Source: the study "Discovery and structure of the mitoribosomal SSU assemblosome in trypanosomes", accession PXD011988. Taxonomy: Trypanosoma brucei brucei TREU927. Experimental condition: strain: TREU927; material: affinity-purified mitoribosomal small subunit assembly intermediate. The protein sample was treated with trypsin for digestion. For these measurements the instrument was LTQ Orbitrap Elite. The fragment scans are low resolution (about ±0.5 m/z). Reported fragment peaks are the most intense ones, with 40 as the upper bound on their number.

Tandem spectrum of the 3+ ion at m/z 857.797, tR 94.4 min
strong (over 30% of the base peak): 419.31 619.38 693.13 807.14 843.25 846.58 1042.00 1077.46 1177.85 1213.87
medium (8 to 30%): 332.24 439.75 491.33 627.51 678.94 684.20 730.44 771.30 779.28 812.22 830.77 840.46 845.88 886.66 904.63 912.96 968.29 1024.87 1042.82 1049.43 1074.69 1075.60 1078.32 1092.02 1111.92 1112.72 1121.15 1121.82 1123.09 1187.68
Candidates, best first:
  AFPLAGDRLTQTILDIVQEASNAK, strong
PTMs: none; Elemental formula: C113H187N31O37; Calculated mass: 2570.3704 Da; Share of listed intensity explained: 58%; Cleavages seen: 10 of 23; Source protein: H/ACA ribonucleoprotein complex subunit 2 (Tb09.160.3670, Q38F38); Location: 9-32; Protein's organism: Trypanosoma brucei; Order not fixed by the main ion series: A1-I13, A23-K24
Annotation: {"332.24": "y3 +NAK", "419.31": "y4 +S", "619.38": "y6 +EA", "846.58": "y8 +VQ", "1074.69": "y10 +DI", "1187.68": "y11 +L", "693.13": "b13^2+", "807.14": "b15^2+ +LD", "912.96": "b17^2+ +IV", "1042.00": "b19^2+ +QE", "1077.46": "b20^2+ +A", "1177.85": "b22^2+ +SN", "730.44": "y7-NH3", "627.51": "b12-H2O^2+", "968.29": "b18-H2O^2+", "1075.60": "y10 13C"}